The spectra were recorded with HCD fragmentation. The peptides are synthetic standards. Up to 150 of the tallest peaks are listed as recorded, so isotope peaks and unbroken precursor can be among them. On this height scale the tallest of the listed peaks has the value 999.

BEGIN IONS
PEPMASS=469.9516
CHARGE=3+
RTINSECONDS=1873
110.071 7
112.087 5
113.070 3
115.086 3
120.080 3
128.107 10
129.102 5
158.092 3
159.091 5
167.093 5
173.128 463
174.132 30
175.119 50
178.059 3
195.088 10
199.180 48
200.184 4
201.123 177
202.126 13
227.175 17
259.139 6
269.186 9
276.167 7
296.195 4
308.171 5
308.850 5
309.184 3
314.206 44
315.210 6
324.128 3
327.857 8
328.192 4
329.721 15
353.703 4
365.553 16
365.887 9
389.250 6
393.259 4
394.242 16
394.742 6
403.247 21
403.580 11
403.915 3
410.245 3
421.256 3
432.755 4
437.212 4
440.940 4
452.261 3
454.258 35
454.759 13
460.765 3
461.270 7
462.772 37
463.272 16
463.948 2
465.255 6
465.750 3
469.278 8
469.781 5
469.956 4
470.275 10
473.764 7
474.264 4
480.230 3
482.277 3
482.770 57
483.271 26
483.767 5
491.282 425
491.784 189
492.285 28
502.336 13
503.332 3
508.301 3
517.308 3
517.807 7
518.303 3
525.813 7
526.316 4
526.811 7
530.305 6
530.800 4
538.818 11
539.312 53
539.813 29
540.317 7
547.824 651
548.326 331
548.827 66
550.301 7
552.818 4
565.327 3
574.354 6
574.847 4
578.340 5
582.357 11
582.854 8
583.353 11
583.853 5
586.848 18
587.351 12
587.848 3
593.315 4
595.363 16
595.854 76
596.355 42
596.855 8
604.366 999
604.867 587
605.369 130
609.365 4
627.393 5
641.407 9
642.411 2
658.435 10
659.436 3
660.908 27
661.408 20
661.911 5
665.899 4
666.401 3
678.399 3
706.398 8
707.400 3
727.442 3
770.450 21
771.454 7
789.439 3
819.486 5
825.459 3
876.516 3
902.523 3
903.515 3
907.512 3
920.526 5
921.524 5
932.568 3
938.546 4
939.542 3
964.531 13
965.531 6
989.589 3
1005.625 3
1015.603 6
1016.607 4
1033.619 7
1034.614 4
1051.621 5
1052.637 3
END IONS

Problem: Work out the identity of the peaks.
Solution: 110.071 = imm. H, 112.087 = imm. R-NH3, 158.092 = y1-NH3, 167.093 = GH-CO internal, 173.128 = a2, 174.132 = a2+i, 175.119 = y1, 195.088 = GH internal, 199.180 = LL-CO internal, 200.184 = LL-CO internal+i, 201.123 = b2, 202.126 = b2+i, 227.175 = LL internal, 259.139 = y2-NH3, 276.167 = y2, 296.195 = b3-H2O, 308.171 = LGH internal, 314.206 = b3, 315.210 = b3+i, 324.128 = GHE internal, 329.721 = y5^2, 365.553 = y9^3, 365.887 = y9^3+i, 389.250 = y3, 394.242 = y6^2, 394.742 = y6^2+i, 403.247 = y10^3, 403.580 = y10^3+i, 403.915 = y10^3+2i, 421.256 = LLGH internal, 437.212 = LGHE internal, 440.940 = y11^3, 454.258 = y7-NH3^2, 454.759 = y7-NH3^2+i, 462.772 = y7^2, 463.272 = y7^2+i, 463.948 = precursor-H2O^3, 469.956 = precursor^3, 480.230 = GHER internal, 482.277 = y8-H2O^2, 482.770 = y8-NH3^2, 483.271 = y8-NH3^2+i, 491.282 = y8^2, 491.784 = y8^2+i, 492.285 = y8^2+2i, 502.336 = y4, 538.818 = y9-H2O^2, 539.312 = y9-NH3^2, 539.813 = y9-NH3^2+i, 540.317 = y9-NH3^2+2i, 547.824 = y9^2, 548.326 = y9^2+i, 548.827 = y9^2+2i, 595.363 = y10-H2O^2, 595.854 = y10-NH3^2, 596.355 = y10-NH3^2+i, 596.855 = y10-NH3^2+2i, 604.366 = y10^2, 604.867 = y10^2+i, 605.369 = y10^2+2i, 641.407 = y5-NH3, 642.411 = y5-NH3+i, 658.435 = y5, 659.436 = y5+i, 660.908 = y11^2, 661.408 = y11^2+i, 661.911 = y11^2+2i, 770.450 = y6-NH3, 771.454 = y6-NH3+i, 907.512 = y7-NH3, 964.531 = y8-NH3, 965.531 = y8-NH3+i

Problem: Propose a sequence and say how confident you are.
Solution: SLLLGHERILTR
How sure: high